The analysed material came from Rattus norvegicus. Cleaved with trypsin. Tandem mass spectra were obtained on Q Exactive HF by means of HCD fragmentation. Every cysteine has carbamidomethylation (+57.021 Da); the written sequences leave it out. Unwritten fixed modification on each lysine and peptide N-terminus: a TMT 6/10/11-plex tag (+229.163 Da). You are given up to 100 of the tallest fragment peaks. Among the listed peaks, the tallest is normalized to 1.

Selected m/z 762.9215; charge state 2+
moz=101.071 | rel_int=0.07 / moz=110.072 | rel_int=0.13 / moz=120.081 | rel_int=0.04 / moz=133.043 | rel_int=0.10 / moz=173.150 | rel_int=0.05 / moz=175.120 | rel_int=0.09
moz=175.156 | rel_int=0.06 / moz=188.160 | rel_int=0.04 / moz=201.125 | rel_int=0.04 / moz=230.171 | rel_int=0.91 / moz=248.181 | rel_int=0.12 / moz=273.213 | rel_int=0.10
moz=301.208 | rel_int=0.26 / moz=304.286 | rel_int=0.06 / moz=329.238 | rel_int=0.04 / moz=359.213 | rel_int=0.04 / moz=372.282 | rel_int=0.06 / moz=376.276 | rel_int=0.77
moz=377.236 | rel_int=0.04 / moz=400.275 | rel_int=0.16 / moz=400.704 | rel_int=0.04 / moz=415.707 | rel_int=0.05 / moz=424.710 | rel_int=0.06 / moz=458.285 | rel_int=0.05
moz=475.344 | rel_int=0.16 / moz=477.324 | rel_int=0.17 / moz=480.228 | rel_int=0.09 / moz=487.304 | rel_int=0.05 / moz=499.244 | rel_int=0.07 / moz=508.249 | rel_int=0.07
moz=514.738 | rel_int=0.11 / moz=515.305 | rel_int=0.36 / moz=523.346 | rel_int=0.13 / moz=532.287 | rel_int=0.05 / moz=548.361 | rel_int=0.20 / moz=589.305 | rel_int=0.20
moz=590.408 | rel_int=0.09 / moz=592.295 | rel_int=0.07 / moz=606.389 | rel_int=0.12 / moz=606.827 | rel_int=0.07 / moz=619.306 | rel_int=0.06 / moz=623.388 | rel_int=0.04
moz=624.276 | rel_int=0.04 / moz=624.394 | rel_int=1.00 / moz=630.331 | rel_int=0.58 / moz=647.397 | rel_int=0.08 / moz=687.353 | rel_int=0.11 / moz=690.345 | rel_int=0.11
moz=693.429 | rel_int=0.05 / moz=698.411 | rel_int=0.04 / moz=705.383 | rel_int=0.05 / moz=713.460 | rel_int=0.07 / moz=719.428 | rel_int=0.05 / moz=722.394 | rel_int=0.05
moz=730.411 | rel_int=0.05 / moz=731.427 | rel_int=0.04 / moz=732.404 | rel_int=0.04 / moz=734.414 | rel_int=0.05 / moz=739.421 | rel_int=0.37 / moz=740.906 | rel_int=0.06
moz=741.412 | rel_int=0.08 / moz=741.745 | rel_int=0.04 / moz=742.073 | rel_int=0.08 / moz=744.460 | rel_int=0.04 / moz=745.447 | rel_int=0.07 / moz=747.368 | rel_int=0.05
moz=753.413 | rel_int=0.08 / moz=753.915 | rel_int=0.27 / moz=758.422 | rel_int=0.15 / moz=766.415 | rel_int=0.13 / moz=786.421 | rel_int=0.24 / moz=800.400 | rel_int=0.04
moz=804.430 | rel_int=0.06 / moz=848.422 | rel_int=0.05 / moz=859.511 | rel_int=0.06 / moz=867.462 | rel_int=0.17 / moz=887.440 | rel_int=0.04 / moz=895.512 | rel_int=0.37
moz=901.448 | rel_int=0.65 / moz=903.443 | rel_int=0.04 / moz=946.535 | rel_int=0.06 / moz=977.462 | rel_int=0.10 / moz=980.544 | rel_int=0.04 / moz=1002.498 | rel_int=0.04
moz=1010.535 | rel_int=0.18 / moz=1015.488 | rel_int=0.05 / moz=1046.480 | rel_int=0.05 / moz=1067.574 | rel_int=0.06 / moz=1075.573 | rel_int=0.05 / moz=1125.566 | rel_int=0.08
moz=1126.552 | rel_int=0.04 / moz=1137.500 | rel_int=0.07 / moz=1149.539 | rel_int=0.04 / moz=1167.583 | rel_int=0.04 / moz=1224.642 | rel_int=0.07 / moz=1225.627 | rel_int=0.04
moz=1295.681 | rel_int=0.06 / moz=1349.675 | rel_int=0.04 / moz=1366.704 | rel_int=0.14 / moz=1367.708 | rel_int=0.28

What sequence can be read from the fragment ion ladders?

The precursor at m/z 762.9215 with charge 2+ has a neutral mass of 1523.828 Da.

y ladder from the C-terminus, baseline water + proton = 19.018:
y1 376.276: +357.258 = K(+229.16)
y2 523.346: +147.070 = F
y3 624.394: +101.048 = T
y4 739.421: +115.027 = a mass that would fit D
y ion 895.512: +156.091 = a gap that fits R, or G + V (order open)
y ion 1010.535: +115.023 = D
y ion 1125.566: +115.031 = D
y ion 1224.642: +99.076 = V
MH+ minus the last y ion: 300.19 = A with the terminal +229.16

b ions read from the N-terminal end; the starting point is a proton (1.007):
b1 301.208: +300.201 = A with the terminal +229.16
b2 400.275: +99.067 = V
b3 515.305: +115.030 = D
b4 630.331: +115.026 = D
b5 687.353: +57.022 = G
b6 786.421: +99.068 = V
b7 901.448: +115.027 = a mass that would fit D
b8 1002.498: +101.050 = T
Step from the final b ion to the whole peptide (MH+ - H2O): 504.33 = a gap that fits F + K(+229.16) (order open)

The steps fix AVDDGV(115.027 Da)TFK, where a mass stands for residues that they leave open.

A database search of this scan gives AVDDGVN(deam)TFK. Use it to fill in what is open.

115.027 Da is N(deam), whose residues add up to 115.027.
The whole peptide comes to 1523.824 Da, against 1523.828 measured.

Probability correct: 99%
Identified fragments: Imm-F (120.081); cleaved tag (230.171); a1 (273.213); b1 (301.208); a2 (372.282); y1 (376.276); b2 (400.275); a3 (487.304); b3 (515.305); y2 (523.346); y3-18 (606.389); y3 (624.394); b4 (630.331); b5 (687.353); y4-17 (722.394); y4 (739.421); p-18^2 (753.915); a6 (758.422); b6 (786.421); y6 (895.512); b7 (901.448); b8 (1002.498); y7 (1010.535); y8 (1125.566); y9 (1224.642)